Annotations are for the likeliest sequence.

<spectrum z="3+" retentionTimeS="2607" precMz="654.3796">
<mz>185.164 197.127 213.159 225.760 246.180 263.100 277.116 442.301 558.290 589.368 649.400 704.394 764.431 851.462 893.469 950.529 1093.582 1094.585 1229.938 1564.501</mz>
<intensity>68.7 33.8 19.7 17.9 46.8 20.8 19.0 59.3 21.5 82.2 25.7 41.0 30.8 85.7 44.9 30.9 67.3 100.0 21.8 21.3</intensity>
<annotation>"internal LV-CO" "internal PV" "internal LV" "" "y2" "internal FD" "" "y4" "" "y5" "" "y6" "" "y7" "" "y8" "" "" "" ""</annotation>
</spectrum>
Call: LKEIIAETLVFDFPVVK (prob. 90%)
Modifications: none; Formula: C95H153N19O25; Calculated monoisotopic mass: 1960.1285 Da; Precursor mass error: -5.9 ppm; Explained intensity: 57%; Bond coverage: 6 of 16; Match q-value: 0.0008; Protein: Threonine synthase (Fjoh_2573, A5FGS5); Protein's organism: Flavobacterium johnsoniae; Measured neutral mass: 1960.117 Da; Order taken from the database: L1-L9, P14-V15, V16-K17

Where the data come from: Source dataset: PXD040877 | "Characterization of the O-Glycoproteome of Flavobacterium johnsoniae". The biological material was derived from Flavobacterium johnsoniae UW101. Recorded for this sample: strain: UW101; material: soluble fraction; extract: SDS-PAGE gel bands, trypsin digest. Peptides were generated by digestion with trypsin. Mass spectrometer: Orbitrap Fusion Lumos.